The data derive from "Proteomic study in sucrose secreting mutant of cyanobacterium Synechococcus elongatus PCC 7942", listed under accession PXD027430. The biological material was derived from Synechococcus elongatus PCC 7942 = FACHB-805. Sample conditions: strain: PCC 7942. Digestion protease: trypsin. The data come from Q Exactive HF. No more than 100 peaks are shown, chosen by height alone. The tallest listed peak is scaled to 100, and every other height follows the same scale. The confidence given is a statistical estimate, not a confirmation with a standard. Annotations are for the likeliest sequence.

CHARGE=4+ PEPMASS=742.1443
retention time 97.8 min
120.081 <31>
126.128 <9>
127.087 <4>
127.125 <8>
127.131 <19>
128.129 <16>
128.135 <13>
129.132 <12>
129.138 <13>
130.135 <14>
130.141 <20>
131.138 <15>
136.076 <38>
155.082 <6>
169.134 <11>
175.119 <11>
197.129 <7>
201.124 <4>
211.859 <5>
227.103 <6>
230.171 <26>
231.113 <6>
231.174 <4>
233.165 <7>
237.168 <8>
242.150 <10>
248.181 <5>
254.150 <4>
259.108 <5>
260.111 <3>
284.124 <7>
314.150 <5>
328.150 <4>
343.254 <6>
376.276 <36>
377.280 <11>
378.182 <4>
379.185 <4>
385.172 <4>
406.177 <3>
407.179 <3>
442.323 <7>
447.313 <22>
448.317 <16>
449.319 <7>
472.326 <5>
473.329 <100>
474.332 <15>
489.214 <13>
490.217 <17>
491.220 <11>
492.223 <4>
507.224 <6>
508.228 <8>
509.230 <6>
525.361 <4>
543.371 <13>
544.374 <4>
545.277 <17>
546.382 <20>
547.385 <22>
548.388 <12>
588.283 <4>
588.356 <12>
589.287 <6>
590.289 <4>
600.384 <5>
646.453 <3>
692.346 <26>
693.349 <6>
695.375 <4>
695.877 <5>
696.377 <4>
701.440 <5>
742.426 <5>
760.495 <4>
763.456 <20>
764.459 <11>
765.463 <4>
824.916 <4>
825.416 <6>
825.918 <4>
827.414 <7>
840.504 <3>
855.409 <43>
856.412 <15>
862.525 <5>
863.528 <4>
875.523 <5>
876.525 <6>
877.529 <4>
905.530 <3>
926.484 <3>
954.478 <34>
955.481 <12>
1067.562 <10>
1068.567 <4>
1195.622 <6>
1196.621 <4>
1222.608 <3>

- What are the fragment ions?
  * 120.08 = F immonium
* 126.13 = tag reporter
* 127.09 = int(GP-CO)
* 127.13 = tag reporter
* 127.13 = tag reporter
* 128.13 = tag reporter
* 128.14 = tag reporter
* 129.13 = tag reporter
* 129.14 = tag reporter
* 130.14 = tag reporter
* 130.14 = tag reporter
* 131.14 = tag reporter
* 136.08 = Y immonium
* 155.08 = int(GP)
* 169.13 = int(PV-CO)
* 197.13 = int(PV)
* 227.10 = int(PE)
* 230.17 = cleaved tag
* 231.17 = cleaved tag+i
* 237.17 = y2(2+)
* 242.15 = int(LQ)
* 254.15 = int(PVG)
* 284.12 = int(GPE)
* 328.15 = int(PET)
* 376.28 = y1
* 377.28 = y1+i
* 385.17 = int(GPET)
* 473.33 = y2
* 474.33 = y2+i
* 545.28 = b3
* 588.36 = y3
* 692.35 = b4
* 693.35 = b4+i
* 701.44 = y4
* 827.41 = a5
* 855.41 = b5
* 856.41 = b5+i
* 905.53 = y6
* 926.48 = a6
* 954.48 = b6
* 955.48 = b6+i
* 1067.56 = b7
* 1068.57 = b7+i
* 1195.62 = b8
* 1196.62 = b8+i

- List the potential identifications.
  [TMT6plex]-AEDFYVLQIGDPVGPETGFIDPK[TMT6plex] (prob. 99%)

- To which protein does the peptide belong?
  peptidylprolyl isomerase (Q54759), residues 234 to 256 (shared; other genes: 1).

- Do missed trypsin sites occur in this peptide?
  None were missed.

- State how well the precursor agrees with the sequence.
  Calculated m/z 742.1454 implies an error of -1.5 ppm.